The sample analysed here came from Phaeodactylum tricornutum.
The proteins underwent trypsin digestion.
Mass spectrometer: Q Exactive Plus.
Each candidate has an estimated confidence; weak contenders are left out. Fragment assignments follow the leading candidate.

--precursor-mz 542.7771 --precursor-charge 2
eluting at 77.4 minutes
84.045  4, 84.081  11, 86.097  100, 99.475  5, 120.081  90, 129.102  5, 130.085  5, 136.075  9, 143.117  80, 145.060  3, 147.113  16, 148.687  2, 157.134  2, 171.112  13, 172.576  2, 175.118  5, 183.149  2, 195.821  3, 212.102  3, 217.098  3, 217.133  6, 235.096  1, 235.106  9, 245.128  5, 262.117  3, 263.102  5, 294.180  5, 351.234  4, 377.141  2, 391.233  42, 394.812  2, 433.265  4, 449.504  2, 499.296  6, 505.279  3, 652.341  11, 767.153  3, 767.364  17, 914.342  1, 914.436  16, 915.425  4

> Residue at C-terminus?
Lysine (K).

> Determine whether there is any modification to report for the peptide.
Negative.

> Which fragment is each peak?
147.113 -> y1, 294.180 -> y2, 391.233 -> y3, 505.279 -> y4, 652.341 -> y5, 767.364 -> y6, 914.436 -> y7, 171.112 -> b2, 129.102 -> y1-H2O, 130.085 -> y1-NH3, 143.117 -> a2, 212.102 -> NP internal, 217.133 -> PF-CO internal, 235.106 -> FD-CO internal, 245.128 -> PF internal, 262.117 -> FN internal, 263.102 -> FD internal, 377.141 -> DFN internal, 84.081 -> imm K-NH3, 86.097 -> imm L/I, 120.081 -> imm F

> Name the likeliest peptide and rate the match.
GLFDFNPFK, 99%

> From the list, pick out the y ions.
y1, y2, y3, y4, y5, y6 and y7.